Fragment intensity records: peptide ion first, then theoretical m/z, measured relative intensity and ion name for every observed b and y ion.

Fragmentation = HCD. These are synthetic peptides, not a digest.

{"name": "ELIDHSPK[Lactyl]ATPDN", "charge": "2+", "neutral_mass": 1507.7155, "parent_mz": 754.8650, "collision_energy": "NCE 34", "msms": [[133.061, 5, "y1"], [243.134, 5, "b2"], [248.088, 19, "y2"], [345.140, 100, "y3"], [446.188, 14, "y4"], [496.756, 1, "b8++"], [608.304, 13, "b5"], [631.325, 1, "b11++"], [695.336, 40, "b6"], [792.389, 3, "b7"], [814.394, 1, "y7"], [992.505, 14, "b8"], [1063.542, 17, "b9"], [1164.589, 13, "b10"]]}

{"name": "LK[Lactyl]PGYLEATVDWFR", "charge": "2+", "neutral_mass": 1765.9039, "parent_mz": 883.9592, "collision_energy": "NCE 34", "msms": [[175.119, 6, "y1"], [314.207, 18, "b2"], [322.187, 3, "y2"], [411.260, 1, "b3"], [508.267, 27, "y3"], [623.294, 6, "y4"], [722.362, 5, "y5"], [723.369, 1, "b12++"], [727.359, 10, "y12++"], [823.410, 13, "y6"], [827.417, 1, "y13++"], [894.447, 27, "y7"], [1023.489, 31, "y8"], [1136.573, 20, "y9"], [1299.637, 8, "y10"], [1356.658, 13, "y11"], [1453.711, 100, "y12"]]}

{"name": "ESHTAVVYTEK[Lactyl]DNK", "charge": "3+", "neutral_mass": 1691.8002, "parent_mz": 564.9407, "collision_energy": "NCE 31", "msms": [[131.081, 6, "y2++"], [147.113, 17, "y1"], [228.098, 1, "b4++"], [261.156, 39, "y2"], [263.616, 1, "b5++"], [288.653, 4, "y4++"], [313.151, 5, "b6++"], [353.174, 1, "y5++"], [354.141, 8, "b3"], [362.685, 1, "b7++"], [376.183, 18, "y3"], [403.698, 8, "y6++"], [444.217, 1, "b8++"], [455.188, 12, "b4"], [485.230, 10, "y7++"], [494.740, 1, "b9++"], [526.226, 41, "b5"], [534.764, 2, "y8++"], [559.262, 17, "b10++"], [576.299, 41, "y4"], [625.294, 100, "b6"], [659.320, 1, "b11++"], [705.341, 48, "y5"], [716.833, 1, "b12++"], [724.362, 60, "b7"], [738.870, 2, "y12++"], [806.389, 83, "y6"], [887.426, 8, "b8"], [969.452, 37, "y7"], [988.473, 1, "b9"], [1068.521, 2, "y8"], [1167.589, 1, "y9"], [1238.626, 1, "y10"]]}

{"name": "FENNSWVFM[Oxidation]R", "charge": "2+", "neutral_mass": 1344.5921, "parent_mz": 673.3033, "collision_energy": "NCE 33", "msms": [[175.119, 100, "y1"], [277.118, 72, "b2"], [322.154, 23, "y2"], [391.161, 18, "b3"], [469.223, 87, "y3"], [568.291, 69, "y4"], [592.236, 6, "b5"], [754.370, 74, "y5"], [841.403, 54, "y6"], [955.445, 25, "y7"], [1069.488, 29, "y8"], [1198.531, 7, "y9"]]}

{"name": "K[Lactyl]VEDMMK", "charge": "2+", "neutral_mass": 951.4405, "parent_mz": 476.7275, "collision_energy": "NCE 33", "msms": [[147.113, 40, "y1"], [278.153, 42, "y2"], [300.192, 21, "b2"], [409.194, 37, "y3"], [429.234, 6, "b3"], [524.221, 22, "y4"], [544.261, 27, "b4"], [653.263, 100, "y5"], [675.302, 4, "b5"], [752.332, 63, "y6"]]}

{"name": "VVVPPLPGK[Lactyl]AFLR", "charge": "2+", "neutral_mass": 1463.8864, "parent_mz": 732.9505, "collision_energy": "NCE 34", "msms": [[175.119, 12, "y1"], [199.144, 33, "b2"], [288.203, 2, "y2"], [298.213, 2, "b3"], [395.265, 1, "b4"], [430.753, 21, "y7++"], [487.295, 3, "y8++"], [535.821, 6, "y9++"], [584.348, 100, "y10++"], [763.446, 3, "y6"], [860.499, 50, "y7"], [973.583, 5, "y8"], [1070.636, 32, "y9"], [1167.688, 47, "y10"], [1266.757, 4, "y11"]]}

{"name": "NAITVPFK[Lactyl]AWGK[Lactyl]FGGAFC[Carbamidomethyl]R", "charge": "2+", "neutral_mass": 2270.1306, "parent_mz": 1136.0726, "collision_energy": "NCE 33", "msms": [[175.119, 17, "y1"], [186.087, 100, "b2"], [299.171, 85, "b3"], [400.219, 38, "b4"], [499.287, 4, "b5"], [553.255, 5, "y4"], [610.277, 4, "y5"], [667.298, 12, "y6"], [831.438, 4, "b14++"], [943.525, 6, "b8"], [1071.504, 18, "y9"]]}

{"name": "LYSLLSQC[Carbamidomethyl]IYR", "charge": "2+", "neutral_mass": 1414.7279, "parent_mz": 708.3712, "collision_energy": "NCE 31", "msms": [[175.119, 61, "y1"], [277.155, 50, "b2"], [338.182, 16, "y2"], [364.187, 36, "b3"], [413.697, 8, "y6++"], [451.266, 11, "y3"], [570.298, 2, "y9++"], [611.297, 36, "y4"], [739.356, 34, "y5"], [826.388, 100, "y6"], [939.472, 81, "y7"], [965.476, 3, "b8"], [1052.556, 28, "y8"], [1078.560, 2, "b9"], [1139.588, 88, "y9"], [1302.651, 12, "y10"]]}

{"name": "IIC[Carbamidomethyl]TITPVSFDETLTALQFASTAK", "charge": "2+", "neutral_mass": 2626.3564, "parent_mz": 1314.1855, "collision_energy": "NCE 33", "msms": [[147.113, 30, "y1"], [227.175, 100, "b2"], [387.206, 86, "b3"], [477.267, 32, "y5"], [488.254, 58, "b4"], [624.335, 34, "y6"], [752.394, 42, "y7"], [1037.563, 75, "y10"]]}